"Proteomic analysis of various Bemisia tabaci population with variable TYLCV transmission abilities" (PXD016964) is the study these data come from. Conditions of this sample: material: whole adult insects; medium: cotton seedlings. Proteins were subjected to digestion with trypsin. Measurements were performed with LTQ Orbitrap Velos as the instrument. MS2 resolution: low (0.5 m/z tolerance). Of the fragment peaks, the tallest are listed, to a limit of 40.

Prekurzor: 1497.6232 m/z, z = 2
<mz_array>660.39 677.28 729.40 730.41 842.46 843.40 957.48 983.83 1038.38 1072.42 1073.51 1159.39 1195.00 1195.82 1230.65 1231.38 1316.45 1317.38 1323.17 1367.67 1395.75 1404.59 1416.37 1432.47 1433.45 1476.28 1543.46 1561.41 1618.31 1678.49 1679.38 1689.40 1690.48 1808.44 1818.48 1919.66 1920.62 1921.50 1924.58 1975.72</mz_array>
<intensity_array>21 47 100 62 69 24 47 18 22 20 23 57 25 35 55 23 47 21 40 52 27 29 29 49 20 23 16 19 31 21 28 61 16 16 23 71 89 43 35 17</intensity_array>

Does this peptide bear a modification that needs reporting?
No, there is none to report.

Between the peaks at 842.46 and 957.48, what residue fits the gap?
The spacing comes out at 115.02. That corresponds to aspartate (D), residue mass 115.03.

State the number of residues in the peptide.
Its length is 27 residues.

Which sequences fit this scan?
GEYGQAAPDADTEEEDEDDDLPKKDEL
Estimated probability: 0.99

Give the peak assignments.
729.40 [y6], 1920.62 [y16 13C], 1919.66 [y16], 842.46 [y7], 730.41 [y6 13C], 1159.39 [b12-NH3 or y20^2], 1230.65 [y22^2], 1367.67 [b25^2], 957.48 [y8], 677.28 [b7], 1316.45 [y11], 1323.17 [y24^2], 1416.37 [b14-H2O], 1404.59 [y25^2], 1395.75 [y25-H2O^2], 1195.00 [y21^2], 843.40 [y7 13C], 1678.49 [b16], 1317.38 [y11 13C], 1072.42 [y9]